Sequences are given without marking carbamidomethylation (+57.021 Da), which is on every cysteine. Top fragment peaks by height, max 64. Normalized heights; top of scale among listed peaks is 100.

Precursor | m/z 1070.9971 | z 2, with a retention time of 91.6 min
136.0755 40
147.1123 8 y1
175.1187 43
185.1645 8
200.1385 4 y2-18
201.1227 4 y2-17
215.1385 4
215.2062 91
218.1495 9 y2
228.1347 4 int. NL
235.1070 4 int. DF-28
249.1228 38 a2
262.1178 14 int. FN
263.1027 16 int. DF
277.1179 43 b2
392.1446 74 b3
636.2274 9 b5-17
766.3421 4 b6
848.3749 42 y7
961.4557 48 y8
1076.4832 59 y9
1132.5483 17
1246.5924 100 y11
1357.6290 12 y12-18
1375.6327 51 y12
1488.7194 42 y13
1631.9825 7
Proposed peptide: FEDFNLEGLDLGEEEWAK (90%)
Modified residues: none | Molecular formula: C97H137N21O34 | Calculated mass: 2139.9637 Da | Error: +7.5 ppm | Intensity explained: 73%

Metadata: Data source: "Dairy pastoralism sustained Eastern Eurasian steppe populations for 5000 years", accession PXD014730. Recorded for this sample: organism: Homo sapiens (ancient); material: dental calculus; extract: demineralized, SP3 protein extraction. For digestion, trypsin was used. Run on Q Exactive.